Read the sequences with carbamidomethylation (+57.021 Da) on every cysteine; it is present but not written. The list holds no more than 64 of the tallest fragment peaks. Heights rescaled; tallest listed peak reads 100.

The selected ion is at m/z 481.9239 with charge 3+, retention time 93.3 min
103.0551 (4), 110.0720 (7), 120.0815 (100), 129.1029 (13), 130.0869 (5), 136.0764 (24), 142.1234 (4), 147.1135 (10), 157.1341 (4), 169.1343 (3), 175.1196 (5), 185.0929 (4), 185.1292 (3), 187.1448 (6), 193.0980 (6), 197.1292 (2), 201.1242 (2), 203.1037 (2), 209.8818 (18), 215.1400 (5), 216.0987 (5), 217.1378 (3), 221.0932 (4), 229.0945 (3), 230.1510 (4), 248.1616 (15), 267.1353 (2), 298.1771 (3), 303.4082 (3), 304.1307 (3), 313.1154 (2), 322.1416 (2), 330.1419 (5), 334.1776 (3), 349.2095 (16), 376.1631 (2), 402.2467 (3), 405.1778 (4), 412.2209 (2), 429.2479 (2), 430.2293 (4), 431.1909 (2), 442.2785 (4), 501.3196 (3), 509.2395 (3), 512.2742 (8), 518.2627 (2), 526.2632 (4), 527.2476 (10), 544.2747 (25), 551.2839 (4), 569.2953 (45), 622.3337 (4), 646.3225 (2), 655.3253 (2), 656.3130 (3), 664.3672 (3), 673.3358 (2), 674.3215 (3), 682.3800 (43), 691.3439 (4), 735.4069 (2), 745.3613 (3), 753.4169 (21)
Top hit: LTTNNFALGYTTK [very high]
Chemical formula: C65H102N16O21 | Calculated mass: 1442.7405 Da | Share of listed intensity explained: 84% | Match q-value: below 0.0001 | Protein: Voltage-dependent anion-selective channel (porin, Q94920) | Taxon: Drosophila melanogaster | Measured neutral mass: 1442.750 Da | Order not fixed by the main ion series: L1-T2, T3-N4
Matched peaks: 120.0815: imm F | 569.2953: y5 | 682.3800: y6 | 544.2747: b5 | 136.0764: imm Y | 753.4169: y7 | 349.2095: y3 | 248.1616: y2 | 129.1029: y1-H2O | 147.1135: y1 | 527.2476: b5-NH3 | 512.2742: y4 | 193.0980: int GY-CO | 187.1448: a2 | 130.0869: y1-NH3 | 215.1400: b2 | 330.1419: int TNN | 216.0987: int TN | 691.3439: b6 | 526.2632: b5-H2O | 185.0929: int TT-H2O | 221.0932: int GY | 230.1510: y2-H2O | 551.2839: y5-H2O | 430.2293: b4 | 157.1341: int AL-CO | 304.1307: int GYT-H2O | 298.1771: b3-H2O | 664.3672: y6-H2O | 674.3215: b6-NH3 | 334.1776: int LGY | 185.1292: int AL | 745.3613: b7-NH3 | 229.0945: int NN | 431.1909: int TTNN | 322.1416: int GYT | 412.2209: b4-H2O | 203.1037: int TT | 376.1631: int NNF | 673.3358: b6-H2O | 197.1292: b2-H2O | 735.4069: y7-H2O

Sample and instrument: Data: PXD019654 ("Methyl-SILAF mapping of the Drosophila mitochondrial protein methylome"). Sample origin: Drosophila melanogaster. Protein digestion was performed with trypsin. Fragmentation technique: HCD.